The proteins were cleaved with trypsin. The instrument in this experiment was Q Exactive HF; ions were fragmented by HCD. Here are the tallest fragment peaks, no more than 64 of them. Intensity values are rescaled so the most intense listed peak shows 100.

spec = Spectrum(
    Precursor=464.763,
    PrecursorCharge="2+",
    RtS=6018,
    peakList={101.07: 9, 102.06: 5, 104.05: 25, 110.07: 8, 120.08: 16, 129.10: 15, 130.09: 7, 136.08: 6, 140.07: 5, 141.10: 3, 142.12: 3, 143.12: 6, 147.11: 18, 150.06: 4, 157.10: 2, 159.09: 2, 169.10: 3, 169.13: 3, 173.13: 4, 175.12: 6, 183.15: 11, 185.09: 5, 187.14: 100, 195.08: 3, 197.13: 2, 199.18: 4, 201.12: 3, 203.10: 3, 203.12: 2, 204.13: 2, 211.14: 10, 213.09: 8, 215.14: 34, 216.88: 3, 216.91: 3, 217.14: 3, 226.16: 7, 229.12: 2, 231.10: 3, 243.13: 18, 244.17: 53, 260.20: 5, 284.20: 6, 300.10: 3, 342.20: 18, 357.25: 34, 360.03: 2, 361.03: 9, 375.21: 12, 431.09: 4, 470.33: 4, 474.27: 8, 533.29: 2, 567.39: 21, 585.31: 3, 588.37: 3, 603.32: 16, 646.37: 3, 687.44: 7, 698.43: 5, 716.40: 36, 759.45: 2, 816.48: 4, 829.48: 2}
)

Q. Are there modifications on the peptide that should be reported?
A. No, there is none to report.

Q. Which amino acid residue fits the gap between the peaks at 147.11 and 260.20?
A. A residue mass of 113.08, that of leucine or isoleucine (L/I), matches the observed gap of 113.09.

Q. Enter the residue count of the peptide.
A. Peptide length = 8 residues.

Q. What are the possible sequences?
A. ETMPLPLK (prob. 99%)

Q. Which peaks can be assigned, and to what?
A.
102.06 a1
104.05 immonium M
129.10 y1-18
130.09 y1-17
147.11 y1
203.10 a2
213.09 b2-18
231.10 b2
260.20 y2
284.20 y5^2
357.25 y3
470.33 y4
567.39 y5
698.43 y6

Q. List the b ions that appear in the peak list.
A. b2.